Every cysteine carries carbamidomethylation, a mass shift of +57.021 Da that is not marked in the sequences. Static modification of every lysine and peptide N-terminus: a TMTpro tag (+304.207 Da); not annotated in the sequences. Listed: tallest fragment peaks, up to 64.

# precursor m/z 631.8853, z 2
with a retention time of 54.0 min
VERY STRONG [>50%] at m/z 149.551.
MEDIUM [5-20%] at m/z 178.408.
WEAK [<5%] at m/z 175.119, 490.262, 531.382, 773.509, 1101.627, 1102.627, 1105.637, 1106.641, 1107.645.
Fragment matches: 175.119 is y1 | 490.262 is y4 | 531.382 is b2 | 773.509 is b4
Peptide candidates: {"LLLEVSER": "fairly confident, 90%"}
Theoretical neutral mass: 1261.7566 Da
Mass error: -0.5 ppm
Share of listed intensity explained: 5%
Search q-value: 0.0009
From protein: Prolyl 3-hydroxylase 3 (P3H3, Q8IVL6)
Protein positions: 534-541
Organism: Homo sapiens

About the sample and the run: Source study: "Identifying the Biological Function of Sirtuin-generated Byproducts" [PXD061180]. The biological material was derived from Homo sapiens. Recorded for this sample: strain: HCT116; material: cell lysate; extract: soluble fraction after 48-58 °C heat gradient; multiplexed treatments: water control, O-acetyl-ADP-ribose, ADP-ribose, nicotinamide, NAD, AMP (1 mM each). Digestion was done with trypsin. Instrument: Orbitrap Fusion Lumos; fragmentation: HCD.